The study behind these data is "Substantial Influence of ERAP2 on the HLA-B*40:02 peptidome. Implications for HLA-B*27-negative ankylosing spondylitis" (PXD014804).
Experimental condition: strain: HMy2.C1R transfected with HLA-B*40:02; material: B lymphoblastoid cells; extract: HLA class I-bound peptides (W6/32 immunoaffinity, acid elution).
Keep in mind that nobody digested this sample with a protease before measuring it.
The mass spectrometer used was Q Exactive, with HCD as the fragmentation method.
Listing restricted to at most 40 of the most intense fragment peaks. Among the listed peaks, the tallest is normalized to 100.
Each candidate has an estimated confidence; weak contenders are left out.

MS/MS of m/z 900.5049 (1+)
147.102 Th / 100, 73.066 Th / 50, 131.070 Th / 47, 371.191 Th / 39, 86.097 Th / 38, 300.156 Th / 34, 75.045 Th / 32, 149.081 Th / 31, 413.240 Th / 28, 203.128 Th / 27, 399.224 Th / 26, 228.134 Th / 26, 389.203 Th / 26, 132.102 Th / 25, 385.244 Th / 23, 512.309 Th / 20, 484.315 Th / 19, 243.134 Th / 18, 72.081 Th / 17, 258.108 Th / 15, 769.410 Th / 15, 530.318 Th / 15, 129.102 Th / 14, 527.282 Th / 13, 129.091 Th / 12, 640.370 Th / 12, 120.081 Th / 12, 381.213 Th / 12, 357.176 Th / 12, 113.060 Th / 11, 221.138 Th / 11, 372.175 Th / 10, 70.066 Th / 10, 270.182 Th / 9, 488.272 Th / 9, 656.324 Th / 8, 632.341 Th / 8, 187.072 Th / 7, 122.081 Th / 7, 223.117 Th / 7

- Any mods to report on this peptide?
  No reportable modification.

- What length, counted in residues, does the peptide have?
  A total of 8 residues.

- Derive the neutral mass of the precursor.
  Take the m/z, subtract 1.00728, multiply what remains by 1, and you get 899.498 Da.

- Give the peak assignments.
  y1 +L at 132.10, y3 +QE at 389.20, y4 +V at 488.27, b2 +LE at 243.13, b3 +G at 300.16, b4 +L at 413.24, b5 +V at 512.31, b6 +Q at 640.37, b7 +E at 769.41, y3-H2O at 371.19, a4 at 385.24, a5 at 484.32, int. GLV at 270.18, int. VQE at 357.18, int. EGLV at 399.22, V immonium at 72.08, L/I immonium at 86.10

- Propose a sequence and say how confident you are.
  #1 LEGLVQEL (probable, 95%)